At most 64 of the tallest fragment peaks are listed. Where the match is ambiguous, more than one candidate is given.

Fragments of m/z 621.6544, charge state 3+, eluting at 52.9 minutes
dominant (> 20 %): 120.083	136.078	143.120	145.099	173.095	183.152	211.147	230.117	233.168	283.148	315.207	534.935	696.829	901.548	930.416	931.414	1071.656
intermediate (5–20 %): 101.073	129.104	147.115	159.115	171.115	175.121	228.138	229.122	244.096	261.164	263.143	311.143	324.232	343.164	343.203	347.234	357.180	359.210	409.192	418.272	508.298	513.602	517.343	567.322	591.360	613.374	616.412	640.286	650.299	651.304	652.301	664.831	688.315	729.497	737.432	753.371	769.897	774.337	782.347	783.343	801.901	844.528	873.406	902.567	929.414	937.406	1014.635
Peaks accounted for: 120.083 is F immonium, 136.078 is Y immonium, 175.121 is y1, 233.168 is a2, 261.164 is b2, 324.232 is int PII, 343.164 is int NEV, 357.180 is int INE, 409.192 is y3, 534.935 is y13^3, 567.322 is int PIINE, 640.286 is y10^2, 664.831 is y11-CH4SO^2, 688.315 is y11-NH3^2, 696.829 is y11^2, 753.371 is y12^2, 769.897 is y13-CH4SO^2, 774.337 is y6, 801.901 is y13^2, 873.406 is y7-CH4SO, 937.406 is y7
Assignment: LFPIINEVYNNHSM(+15.99)R, 99%
Bonds covered: 8 of 14
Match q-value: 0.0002
Precursor neutral mass: 1861.941 Da
Order taken from the database: L1-F2, N6-V8, N10-H12, S13-M14
Another precursor seems to contribute: TAGIGDIVVATVK, 2+, precursor 622.38. Ions: 147.115 is y1, 173.095 is b2, 230.117 is b3, 343.203 is b4, 347.234 is y3, 418.272 is y4, 517.343 is y5, 616.412 is y6, 729.497 is y7, 844.528 is y8, 901.548 is y9, 1014.635 is y10, 1071.656 is y11

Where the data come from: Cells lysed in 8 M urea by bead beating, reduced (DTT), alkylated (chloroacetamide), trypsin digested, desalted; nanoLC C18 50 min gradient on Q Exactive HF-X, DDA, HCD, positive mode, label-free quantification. Sample details: material: bacterial cells; medium: meat simulation medium; time: exponential growth phase. Proteins were cut into peptides with trypsin. Recorded with HCD fragmentation (instrument: Q Exactive HF-X).